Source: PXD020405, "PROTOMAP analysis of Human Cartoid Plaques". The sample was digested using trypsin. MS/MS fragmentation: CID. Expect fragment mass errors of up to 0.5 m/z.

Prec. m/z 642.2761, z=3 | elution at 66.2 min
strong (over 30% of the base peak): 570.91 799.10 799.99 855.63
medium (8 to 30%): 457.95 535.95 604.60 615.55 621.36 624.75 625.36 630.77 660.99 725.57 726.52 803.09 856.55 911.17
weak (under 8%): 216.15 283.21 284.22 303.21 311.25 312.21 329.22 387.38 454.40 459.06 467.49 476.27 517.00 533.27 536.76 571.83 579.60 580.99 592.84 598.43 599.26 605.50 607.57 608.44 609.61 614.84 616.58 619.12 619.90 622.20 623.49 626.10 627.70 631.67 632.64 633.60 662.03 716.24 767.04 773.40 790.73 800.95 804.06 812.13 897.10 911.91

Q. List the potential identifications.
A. NTIM(ox)EC(cam)QVC(cam)GFHEQR
Probability correct: 0.99

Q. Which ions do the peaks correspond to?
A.
303.21 y2
773.40 y6
660.99 y10²⁺
725.57 y11²⁺
799.10 y12²⁺
855.63 y13²⁺
570.91 y13³⁺
604.60 y14³⁺
216.15 b2
329.22 b3
476.27 b4
803.09 b13-H2O²⁺

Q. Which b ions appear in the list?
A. b2, b3 and b4.